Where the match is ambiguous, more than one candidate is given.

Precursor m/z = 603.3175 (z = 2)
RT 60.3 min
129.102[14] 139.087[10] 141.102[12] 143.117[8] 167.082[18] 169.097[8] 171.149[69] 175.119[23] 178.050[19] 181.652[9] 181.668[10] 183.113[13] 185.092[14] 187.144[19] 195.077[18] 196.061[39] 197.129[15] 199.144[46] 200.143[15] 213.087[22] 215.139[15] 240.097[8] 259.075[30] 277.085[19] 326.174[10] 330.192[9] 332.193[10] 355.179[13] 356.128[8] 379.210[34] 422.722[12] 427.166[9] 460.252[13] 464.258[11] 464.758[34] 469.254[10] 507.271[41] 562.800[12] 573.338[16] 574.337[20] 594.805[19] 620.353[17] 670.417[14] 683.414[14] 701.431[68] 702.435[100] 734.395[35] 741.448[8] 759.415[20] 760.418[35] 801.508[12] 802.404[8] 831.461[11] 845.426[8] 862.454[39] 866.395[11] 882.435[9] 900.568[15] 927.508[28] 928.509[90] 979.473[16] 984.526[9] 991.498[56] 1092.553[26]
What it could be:
- LTEQNLQGFR, probability 99%
Mods: none
Formula: C52H84N16O17
Calculated monoisotopic mass: 1204.6200 Da
Matched intensity: 25%
Cleavages seen: 8 of 9
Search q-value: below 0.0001
From protein: Uncharacterized protein (Rv1048c, P96353)
Organism: Mycobacterium tuberculosis
Precursor neutral mass: 1204.620 Da
Residues whose order the peaks leave open: G8-F9
Fragment ions: y(1) = 175.12, a(2) = 187.14, b(2)-H2O = 197.13, b(2) = 215.14, b(3)-H2O = 326.17, y(3) = 379.21, y(4) = 507.27, parent-NH3++ = 594.81, y(5) = 620.35, y(6) = 734.40, y(7)-NH3 = 845.43, y(7) = 862.45, y(8) = 991.50, y(9) = 1092.55
Probably co-isolated: EM(+15.99)PAWLQANK (2+), giving b(2) = 277.09, y(3) = 332.19, y(4) = 460.25, y(5) = 573.34, y(6) = 759.42, y(8) = 927.51

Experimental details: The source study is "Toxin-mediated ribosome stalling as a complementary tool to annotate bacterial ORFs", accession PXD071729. The sample under study is from Mycobacterium tuberculosis H37Rv. Cultures induced with anhydrotetracycline 36 h, labelled with azidohomoalanine 12 h; newly synthesized proteins captured on alkyne click-chemistry resin, on-column trypsin digestion; label-free LC-MS/MS on Orbitrap Eclipse. Protease: trypsin. Measured on Orbitrap Eclipse.